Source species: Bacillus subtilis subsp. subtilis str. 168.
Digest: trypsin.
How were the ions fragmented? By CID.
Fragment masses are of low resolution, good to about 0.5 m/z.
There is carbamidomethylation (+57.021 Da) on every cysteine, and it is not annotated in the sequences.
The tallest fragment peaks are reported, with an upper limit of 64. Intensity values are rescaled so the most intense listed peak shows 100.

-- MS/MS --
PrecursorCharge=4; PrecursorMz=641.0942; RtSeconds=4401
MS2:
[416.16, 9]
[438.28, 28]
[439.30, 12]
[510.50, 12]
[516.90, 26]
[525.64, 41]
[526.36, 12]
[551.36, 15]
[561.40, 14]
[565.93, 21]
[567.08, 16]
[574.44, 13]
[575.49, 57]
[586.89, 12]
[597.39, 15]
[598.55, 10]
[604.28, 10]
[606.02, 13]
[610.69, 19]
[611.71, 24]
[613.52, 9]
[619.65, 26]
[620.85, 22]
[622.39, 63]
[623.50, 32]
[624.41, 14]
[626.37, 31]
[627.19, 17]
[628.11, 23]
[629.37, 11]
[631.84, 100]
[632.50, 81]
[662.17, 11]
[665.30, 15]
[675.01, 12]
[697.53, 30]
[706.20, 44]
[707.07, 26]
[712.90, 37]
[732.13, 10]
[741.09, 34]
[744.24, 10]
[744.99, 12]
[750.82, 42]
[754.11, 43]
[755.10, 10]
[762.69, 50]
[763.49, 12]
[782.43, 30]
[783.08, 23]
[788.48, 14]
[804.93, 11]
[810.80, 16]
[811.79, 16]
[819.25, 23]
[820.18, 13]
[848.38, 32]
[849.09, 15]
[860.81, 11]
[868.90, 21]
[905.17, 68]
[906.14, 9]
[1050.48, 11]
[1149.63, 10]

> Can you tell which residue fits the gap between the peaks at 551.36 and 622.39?
Measured gap 71.03 versus residue mass 71.04: a match to alanine (A).

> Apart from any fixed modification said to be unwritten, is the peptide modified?
No, none.

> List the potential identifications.
QAILNREQQGTTAIGMNIAIPHGK [0.99]

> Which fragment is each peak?
y4+ = 438.28; y4+ 13C = 439.30; y5+ = 551.36; y6+ = 622.39; y6+ 13C = 623.50; y13++ or b12-H2O++ = 662.17; b13++ = 706.20; y15++ = 741.09; y21+++ = 750.82; b14-H2O++ = 754.11; b14++ = 762.69; y16++ = 804.93; y17++ = 868.90; b17-H2O++ = 905.17

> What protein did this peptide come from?
PTS system mannose-specific EIIBCA component (manP, O31645), residues 545 to 568.